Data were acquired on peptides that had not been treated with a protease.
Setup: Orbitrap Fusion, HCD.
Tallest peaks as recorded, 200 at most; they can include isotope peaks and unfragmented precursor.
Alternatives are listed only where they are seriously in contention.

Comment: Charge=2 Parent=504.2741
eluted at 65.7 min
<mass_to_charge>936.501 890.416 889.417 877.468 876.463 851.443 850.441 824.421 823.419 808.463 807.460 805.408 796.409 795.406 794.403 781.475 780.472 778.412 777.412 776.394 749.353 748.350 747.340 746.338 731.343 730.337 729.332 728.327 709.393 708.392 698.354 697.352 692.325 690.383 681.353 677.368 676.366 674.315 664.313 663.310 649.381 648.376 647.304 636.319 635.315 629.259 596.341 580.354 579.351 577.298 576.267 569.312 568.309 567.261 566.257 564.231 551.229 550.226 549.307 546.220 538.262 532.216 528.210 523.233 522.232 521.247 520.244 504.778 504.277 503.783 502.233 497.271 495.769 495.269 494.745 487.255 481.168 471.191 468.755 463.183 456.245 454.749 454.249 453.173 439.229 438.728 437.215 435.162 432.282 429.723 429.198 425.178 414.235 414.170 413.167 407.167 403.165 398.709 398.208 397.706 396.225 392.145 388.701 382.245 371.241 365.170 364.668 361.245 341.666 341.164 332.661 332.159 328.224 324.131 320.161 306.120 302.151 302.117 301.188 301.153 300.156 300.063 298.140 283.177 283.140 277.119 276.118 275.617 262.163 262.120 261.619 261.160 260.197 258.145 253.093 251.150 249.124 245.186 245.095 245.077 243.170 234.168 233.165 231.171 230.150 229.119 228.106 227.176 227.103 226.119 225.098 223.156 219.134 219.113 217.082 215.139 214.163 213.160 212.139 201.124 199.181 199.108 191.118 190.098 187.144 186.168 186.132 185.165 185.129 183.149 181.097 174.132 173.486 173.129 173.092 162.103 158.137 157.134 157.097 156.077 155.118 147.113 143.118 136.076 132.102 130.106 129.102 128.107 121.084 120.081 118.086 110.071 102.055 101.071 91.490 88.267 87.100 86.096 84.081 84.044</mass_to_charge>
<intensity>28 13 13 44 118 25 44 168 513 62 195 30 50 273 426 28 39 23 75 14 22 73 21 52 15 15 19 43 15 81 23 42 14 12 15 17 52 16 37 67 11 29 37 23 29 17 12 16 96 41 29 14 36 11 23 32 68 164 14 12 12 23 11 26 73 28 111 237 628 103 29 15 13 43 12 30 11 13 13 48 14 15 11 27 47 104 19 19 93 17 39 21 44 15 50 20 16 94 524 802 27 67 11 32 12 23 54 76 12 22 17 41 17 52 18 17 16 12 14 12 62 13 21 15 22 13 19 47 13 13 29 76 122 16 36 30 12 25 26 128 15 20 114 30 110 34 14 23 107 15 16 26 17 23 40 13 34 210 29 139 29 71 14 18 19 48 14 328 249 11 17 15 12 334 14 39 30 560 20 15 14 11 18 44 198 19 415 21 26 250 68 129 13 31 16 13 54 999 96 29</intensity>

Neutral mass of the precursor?
From (m/z − 1.00728) × 2 we get 1006.534 Da.

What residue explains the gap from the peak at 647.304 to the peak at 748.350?
The gap is 101.046, which matches threonine (T), residue mass 101.048.

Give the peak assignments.
y1 +L 132.102, y2 +K 260.197, y3 +T 361.245, y4 +A 432.282, y5 +F 579.351, y6 +E 708.392, y7 +D 823.419, y8 +L 936.501, y8^2 468.755, b2 +AL 185.129, b3 +D 300.156, b4 +E 429.198, b5 +F 576.267, b6 +A 647.304, b7 +T 748.350, b8^2 +K 438.728, y2-17 243.170, y6-18 690.383, y7-18 805.408, b8-18^2 429.723, a2 157.134, precursor-18^2 495.269, precursor^2 504.277, int(ATK-18) 283.177, int(ATK) 301.188, int(FAT-18) 302.151, int(FAT) 320.161, int(DEF) 392.145, int(DEFA) 463.183, imm(E-18) 84.044, imm(K-17) 84.081, imm(L/I) 86.096, imm(E) 102.055, imm(F) 120.081, imm(L/I)+i 87.100, imm(F)+i 121.084, a2+i 158.137, b2+i 186.132, b8^2+i 439.229, precursor-18^2+i 495.769, precursor^2+i 504.778, y5+i 580.354, y6+i 709.393, b7+i 749.353, y7+i 824.421

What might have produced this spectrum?
#1 ALDEFATKL	very high

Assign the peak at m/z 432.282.
For m/z 432.282, the assignment is y4: the last 4 residues (ATKL), charge 1+.

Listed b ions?
b2, b3, b4, b5, b6, b7 and b8.

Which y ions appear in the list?
y1, y2, y3, y4, y5, y6, y7 and y8.